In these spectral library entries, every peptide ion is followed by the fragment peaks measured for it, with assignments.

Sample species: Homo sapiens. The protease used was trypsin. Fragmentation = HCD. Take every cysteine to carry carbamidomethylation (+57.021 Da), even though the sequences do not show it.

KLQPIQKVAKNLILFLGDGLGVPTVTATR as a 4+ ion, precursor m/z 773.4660
120.081(98) <immonium F>
129.103(71)
143.118(16) <internal VA-CO>
158.093(11) <y1-NH3>
171.113(59) <internal VA>
175.119(40) <y1>
181.097(41) <internal PT-H2O>
183.114(10)
183.149(15)
195.113(36)
197.165(13)
199.108(46) <internal PT>
199.181(25) <internal LI-CO>
200.140(18) <internal AK>
212.140(35)
224.176(14) <b2-H2O>
227.176(21) <internal LI>
228.134(22) <internal NL>
233.165(97) <internal LF-CO>
240.134(10)
242.150(19) <internal LQ>
242.186(14) <b2>
259.140(16) <y2-NH3>
261.160(59) <internal LF>
276.167(14) <y2>
280.166(28)
286.140(18) <internal LGD>
297.156(25)
299.208(11) <internal KVA>
301.227(14)
315.166(13)
318.182(16) <internal FLG>
325.151(10)
325.223(16)
329.222(12)
335.208(11)
339.203(29) <internal LQP>
341.220(25) <internal NLI>
343.161(19) <internal LGDG>
347.204(30) <y3>
352.235(57) <b3-H2O>
353.215(29) <b3-NH3>
364.209(11) <y7-H2O++>
370.245(79) <b3>
373.214(149) <y7++>
381.214(12)
399.225(11) <internal PTVT>
410.240(12)
433.209(16) <internal FLGD>
448.252(93) <y4>
452.242(10)
547.320(120) <y5>
580.383(27) <b5>
630.350(11)
637.402(11) <internal PIQKVA>
648.368(112) <y6>
658.351(26)
681.437(13) <b12++>
701.392(27)
708.442(31) <b6>
710.462(11)
727.409(47) <y7-H2O>
737.978(18) <b13++>
738.479(24) <b13++ isotope>
745.421(999) <y7>
794.518(17) <b14++>
836.536(15) <b7>
844.490(33) <y8>
868.055(14) <b15++>
901.511(160) <y9>
935.602(16) <b8>
1039.133(26) <b19++>
1124.188(18) <b21++>
Est. probability: 99%

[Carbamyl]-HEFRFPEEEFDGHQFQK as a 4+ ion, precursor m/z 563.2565
110.072(268) <immonium H>
120.081(999) <immonium F>
129.103(138) <y1-H2O>
130.087(66) <y1-NH3>
147.113(75) <y1>
171.113(40)
173.129(168)
175.120(191)
177.102(37)
195.089(81)
199.108(320)
201.124(70)
205.099(34) <b4+++>
227.103(396)
231.114(37)
235.109(37)
240.135(34)
241.082(111)
253.094(169)
258.145(50) <y2-NH3>
259.090(71)
263.103(53)
276.134(42)
278.636(45)
294.168(56)
303.214(51)
307.147(108) <b4++>
320.125(48) <internal FDG>
323.147(51) <internal GHQ>
324.146(35)
328.150(51)
355.141(48)
356.146(180) <internal PEE>
366.683(91)
370.125(33)
372.694(54) <y6++>
382.152(86)
400.165(54)
409.192(255)
422.240(110) <y3>
429.191(35) <a3>
431.273(61)
439.176(62) <b3-H2O>
450.744(153)
457.184(320) <b3>
471.187(34)
485.188(125) <internal PEEE>
497.555(45) <y12+++>
503.742(35) <y8++>
508.259(60)
522.304(46)
532.291(52) <y4-H2O>
533.278(49) <y4-NH3>
540.224(46)
549.592(37)
550.310(64)
556.266(66)
558.244(35) <b8++>
559.247(38)
576.258(224)
578.342(172)
581.794(51)
582.293(67)
586.234(59)
604.253(589)
613.286(627) <b4>
637.309(51)
646.315(44)
685.368(122)
687.364(45) <y5>
689.384(40)
690.383(52)
696.282(33)
697.273(40)
701.831(74)
706.402(209)
710.834(90)
732.359(340) <a5>
744.382(108) <y6>
745.832(92) <y12++>
747.283(72) <internal PEEEFD>
760.354(332) <b5>
766.351(42)
775.360(55)
798.447(68)
824.385(38)
825.324(38)
830.345(46)
837.444(33)
843.339(39)
859.411(68) <y7>
860.398(48)
900.481(101)
924.476(75)
927.504(57)
941.369(37)
1006.480(76) <y8>
1007.470(49)
1015.511(57)
1264.559(33) <y10>
Est. probability: 99%

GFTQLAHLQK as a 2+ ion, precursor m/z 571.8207
110.072(27) <immonium H>
113.488(17)
113.647(17)
115.887(14)
119.081(109)
120.074(31)
120.081(411) <immonium F>
129.103(200) <y1-H2O>
130.086(161) <y1-NH3>
137.886(15)
147.103(21)
147.113(335) <y1>
156.007(19)
166.900(17)
173.128(27)
177.102(999) <a2>
182.221(19)
186.088(25)
195.077(101)
201.123(48)
205.097(551) <b2>
209.103(103) <internal AH>
212.103(122) <internal TQ-H2O>
230.113(377) <internal TQ>
233.129(21)
240.133(151)
242.149(106) <internal QL>
251.151(58) <internal HL>
257.160(174) <y2-H2O>
258.146(327) <y2-NH3>
260.139(41)
275.171(281) <y2>
288.134(247) <b3-H2O>
305.160(152)
306.143(180) <b3>
314.440(26)
315.169(33)
322.186(175) <internal LAH>
324.198(25)
343.233(52)
379.207(43) <internal HLQ>
388.255(280) <y3>
410.244(108)
410.740(238) <y7-NH3++>
416.193(146) <b4-H2O>
419.247(48) <y7++>
430.734(42)
432.238(27)
433.217(45)
434.208(25) <b4>
435.272(41) <internal LAHL>
443.252(111)
443.750(127)
450.245(121) <internal QLAH>
451.236(30)
460.768(56) <y8-H2O++>
461.268(129)
469.774(330) <y8++>
470.275(331) <y8++ isotope>
501.267(161)
507.306(41) <y4-H2O>
525.316(512) <y4>
530.270(37)
543.310(26) <y9++>
545.315(31)
547.287(43) <b5>
551.291(57)
554.302(58)
561.313(45)
562.815(137) <precursor-H2O++>
563.319(223)
596.352(711) <y5>
602.312(98)
664.379(46)
691.413(105)
692.406(40) <y6-NH3>
709.318(50)
709.435(869) <y6>
738.370(36)
755.377(126) <b7>
772.423(187)
792.425(43)
819.477(34)
820.471(213) <y7-NH3>
837.496(207) <y7>
868.468(111) <b8>
885.501(44)
886.499(58)
938.541(474) <y8>
942.532(94)
978.514(35) <b9-H2O>
996.529(56) <b9>
997.527(107)
1029.563(37)
1030.563(112)
Est. probability: 99%